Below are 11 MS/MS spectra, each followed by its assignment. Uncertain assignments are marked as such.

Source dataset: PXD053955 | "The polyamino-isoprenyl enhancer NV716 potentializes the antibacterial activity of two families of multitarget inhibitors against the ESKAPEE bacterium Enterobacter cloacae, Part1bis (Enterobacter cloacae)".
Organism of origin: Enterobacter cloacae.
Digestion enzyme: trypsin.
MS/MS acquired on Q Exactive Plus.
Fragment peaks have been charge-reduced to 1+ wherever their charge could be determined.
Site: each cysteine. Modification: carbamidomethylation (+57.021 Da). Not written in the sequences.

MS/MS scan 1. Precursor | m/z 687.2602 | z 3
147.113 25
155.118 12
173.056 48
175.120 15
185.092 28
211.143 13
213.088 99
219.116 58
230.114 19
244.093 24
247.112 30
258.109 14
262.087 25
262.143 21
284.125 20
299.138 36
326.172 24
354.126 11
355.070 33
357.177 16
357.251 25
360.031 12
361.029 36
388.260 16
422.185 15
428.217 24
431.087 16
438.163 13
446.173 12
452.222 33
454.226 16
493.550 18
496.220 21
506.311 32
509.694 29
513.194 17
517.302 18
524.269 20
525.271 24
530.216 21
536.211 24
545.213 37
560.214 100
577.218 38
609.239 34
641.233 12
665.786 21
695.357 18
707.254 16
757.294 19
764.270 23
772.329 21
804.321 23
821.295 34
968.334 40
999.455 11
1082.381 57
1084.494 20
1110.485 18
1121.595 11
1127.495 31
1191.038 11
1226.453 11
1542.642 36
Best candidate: none found

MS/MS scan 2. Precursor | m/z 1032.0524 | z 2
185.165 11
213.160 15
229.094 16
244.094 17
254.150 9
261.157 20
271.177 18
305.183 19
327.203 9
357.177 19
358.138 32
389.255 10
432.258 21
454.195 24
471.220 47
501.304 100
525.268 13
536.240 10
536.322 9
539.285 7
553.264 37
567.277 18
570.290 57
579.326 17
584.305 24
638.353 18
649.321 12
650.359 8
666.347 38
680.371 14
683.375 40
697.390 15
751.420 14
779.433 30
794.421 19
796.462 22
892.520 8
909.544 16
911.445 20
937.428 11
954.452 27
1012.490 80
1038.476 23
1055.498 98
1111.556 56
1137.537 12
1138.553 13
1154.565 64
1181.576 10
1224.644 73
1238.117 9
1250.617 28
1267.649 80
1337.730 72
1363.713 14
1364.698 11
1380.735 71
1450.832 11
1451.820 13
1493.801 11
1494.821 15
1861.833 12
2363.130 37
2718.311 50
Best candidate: no peptide assigned

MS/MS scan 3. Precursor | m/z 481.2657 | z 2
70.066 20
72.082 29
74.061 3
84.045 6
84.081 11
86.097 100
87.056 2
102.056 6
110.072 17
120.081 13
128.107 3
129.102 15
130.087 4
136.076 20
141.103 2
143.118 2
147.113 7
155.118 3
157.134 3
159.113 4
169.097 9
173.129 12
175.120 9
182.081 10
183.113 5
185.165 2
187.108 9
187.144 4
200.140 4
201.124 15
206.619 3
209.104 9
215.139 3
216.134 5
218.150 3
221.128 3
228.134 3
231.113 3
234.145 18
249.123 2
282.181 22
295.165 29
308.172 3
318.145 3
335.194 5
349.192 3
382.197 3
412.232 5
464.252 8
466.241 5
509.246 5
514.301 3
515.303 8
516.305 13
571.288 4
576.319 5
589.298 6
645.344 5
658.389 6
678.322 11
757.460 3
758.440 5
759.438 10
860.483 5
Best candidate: none found

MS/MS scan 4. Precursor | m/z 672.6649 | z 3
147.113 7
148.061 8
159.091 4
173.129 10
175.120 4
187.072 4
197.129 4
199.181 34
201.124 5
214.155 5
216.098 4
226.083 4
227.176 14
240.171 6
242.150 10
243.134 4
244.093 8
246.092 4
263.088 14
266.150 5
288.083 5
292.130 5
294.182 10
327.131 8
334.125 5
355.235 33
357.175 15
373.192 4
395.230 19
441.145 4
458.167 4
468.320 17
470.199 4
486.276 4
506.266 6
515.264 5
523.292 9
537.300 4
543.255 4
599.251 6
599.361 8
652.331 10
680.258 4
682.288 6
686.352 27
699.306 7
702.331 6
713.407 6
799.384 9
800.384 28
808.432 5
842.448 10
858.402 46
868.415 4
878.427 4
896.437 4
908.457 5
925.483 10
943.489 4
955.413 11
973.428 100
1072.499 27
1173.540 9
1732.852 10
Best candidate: unassigned

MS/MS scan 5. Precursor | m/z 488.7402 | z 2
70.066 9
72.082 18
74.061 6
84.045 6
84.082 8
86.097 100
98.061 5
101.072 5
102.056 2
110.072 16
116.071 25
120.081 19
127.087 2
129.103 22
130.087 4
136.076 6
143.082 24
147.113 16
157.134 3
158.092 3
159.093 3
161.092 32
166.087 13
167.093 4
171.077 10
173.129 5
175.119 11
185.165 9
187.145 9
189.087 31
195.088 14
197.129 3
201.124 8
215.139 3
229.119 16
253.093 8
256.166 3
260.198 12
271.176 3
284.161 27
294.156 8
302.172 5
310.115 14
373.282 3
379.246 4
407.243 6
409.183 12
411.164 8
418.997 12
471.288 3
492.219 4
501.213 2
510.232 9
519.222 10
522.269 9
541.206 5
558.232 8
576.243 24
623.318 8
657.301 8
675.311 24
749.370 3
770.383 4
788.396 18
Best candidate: none found

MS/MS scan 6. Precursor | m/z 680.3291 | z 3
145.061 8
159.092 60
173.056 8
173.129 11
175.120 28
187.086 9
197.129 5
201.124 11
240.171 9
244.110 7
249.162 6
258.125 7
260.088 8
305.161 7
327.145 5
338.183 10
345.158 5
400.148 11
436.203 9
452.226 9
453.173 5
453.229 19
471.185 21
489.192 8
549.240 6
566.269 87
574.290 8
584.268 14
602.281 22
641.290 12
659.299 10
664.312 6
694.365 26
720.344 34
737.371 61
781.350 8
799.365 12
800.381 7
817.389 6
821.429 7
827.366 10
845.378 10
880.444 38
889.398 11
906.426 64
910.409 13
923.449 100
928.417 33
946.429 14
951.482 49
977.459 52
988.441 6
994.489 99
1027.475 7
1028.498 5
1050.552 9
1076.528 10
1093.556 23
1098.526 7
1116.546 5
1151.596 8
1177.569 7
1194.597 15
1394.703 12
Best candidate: no reliable match

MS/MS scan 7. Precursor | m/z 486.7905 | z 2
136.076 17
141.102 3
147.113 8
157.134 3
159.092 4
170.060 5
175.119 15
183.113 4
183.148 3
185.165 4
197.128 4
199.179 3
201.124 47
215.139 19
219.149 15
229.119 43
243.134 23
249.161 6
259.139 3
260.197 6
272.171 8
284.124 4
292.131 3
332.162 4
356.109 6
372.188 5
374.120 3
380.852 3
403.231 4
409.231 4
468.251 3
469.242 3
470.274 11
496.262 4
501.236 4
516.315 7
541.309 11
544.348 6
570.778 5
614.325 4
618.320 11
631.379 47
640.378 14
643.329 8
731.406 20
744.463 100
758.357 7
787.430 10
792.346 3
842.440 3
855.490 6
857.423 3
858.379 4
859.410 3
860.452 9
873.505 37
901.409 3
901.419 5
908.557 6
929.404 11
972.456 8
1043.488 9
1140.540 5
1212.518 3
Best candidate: VEISNGLLK
Match confidence: highly likely
Lower-ranked matches: none
Explained peaks:
ion	m/z
y1	147.113
a2	201.124
internal EI-CO	215.139
b2	229.119
internal EI	243.134
y2	260.197
internal ISNG	372.188
y5	544.348
y6	631.379
y7	744.463
y8-H2O	855.490
y8	873.505

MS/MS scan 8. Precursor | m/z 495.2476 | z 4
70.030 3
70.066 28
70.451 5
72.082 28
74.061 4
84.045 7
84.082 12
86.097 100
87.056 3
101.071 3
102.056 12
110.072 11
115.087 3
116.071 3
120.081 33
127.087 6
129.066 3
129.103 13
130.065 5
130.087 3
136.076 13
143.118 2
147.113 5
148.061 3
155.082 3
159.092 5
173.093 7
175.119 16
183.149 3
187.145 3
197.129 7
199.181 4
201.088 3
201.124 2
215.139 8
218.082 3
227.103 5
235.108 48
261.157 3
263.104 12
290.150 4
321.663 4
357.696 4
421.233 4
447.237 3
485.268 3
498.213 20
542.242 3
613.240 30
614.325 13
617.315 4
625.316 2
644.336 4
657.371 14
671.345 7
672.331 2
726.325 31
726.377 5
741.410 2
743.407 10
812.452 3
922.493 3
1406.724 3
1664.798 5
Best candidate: AELEEYREELVSHFAR
Match confidence: less likely
Lower-ranked matches: none
Explained peaks:
ion	m/z
Imm-V	72.082
Imm-E-H2O	84.045
Imm-L/I	86.097
Imm-E	102.056
Imm-H	110.072
Imm-F	120.081
Imm-Y	136.076
a2	173.093
y1	175.119
b2	201.088
y5	617.315
b11-H2O^2+	672.331
y7-NH3	812.452
y11	1406.724
y13	1664.798

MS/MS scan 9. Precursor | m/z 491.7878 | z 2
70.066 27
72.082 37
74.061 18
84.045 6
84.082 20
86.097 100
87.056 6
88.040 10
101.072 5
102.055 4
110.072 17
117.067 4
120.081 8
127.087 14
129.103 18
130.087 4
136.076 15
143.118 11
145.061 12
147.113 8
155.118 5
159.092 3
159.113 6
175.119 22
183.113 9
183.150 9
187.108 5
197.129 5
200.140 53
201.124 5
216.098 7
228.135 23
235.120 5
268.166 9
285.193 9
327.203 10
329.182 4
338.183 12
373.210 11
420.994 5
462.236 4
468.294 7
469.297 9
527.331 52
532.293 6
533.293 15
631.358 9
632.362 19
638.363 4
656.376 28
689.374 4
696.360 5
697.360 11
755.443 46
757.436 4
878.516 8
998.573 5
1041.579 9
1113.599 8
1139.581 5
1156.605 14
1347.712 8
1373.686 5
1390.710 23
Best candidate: NLVEPAIAR
Match confidence: about even
Lower-ranked matches: none
Explained peaks:
ion	m/z
Imm-P	70.066
Imm-V	72.082
Imm-E-H2O	84.045
Imm-L/I	86.097
a1	87.056
Imm-E	102.055
y1	175.119
a2	200.140
b2	228.135
b3	327.203
y5	527.331
y6-H2O	638.363
y6	656.376
y7	755.443

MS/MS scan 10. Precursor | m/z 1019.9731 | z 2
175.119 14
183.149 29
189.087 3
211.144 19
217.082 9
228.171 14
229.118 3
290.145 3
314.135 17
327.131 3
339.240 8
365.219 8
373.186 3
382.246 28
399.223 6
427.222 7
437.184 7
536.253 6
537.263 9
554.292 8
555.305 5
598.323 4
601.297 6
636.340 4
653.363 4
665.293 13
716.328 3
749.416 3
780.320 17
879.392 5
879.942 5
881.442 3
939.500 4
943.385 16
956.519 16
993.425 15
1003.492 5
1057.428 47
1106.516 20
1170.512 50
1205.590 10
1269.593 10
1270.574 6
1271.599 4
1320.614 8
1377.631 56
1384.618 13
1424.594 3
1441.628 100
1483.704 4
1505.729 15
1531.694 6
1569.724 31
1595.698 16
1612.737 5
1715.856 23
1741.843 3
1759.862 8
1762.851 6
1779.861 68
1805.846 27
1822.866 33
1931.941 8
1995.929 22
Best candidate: none found

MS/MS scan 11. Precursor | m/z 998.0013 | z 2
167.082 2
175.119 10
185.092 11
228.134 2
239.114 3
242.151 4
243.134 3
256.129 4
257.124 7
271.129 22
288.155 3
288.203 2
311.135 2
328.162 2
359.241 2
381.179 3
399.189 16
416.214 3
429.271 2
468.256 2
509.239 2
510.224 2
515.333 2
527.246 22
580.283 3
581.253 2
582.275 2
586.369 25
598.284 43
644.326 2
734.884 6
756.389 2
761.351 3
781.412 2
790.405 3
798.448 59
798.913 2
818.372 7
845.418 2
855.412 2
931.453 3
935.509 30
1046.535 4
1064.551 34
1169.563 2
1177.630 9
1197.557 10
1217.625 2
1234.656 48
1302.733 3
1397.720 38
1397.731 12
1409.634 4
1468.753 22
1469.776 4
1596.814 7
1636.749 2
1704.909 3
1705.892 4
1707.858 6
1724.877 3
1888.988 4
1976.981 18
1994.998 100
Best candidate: no reliable match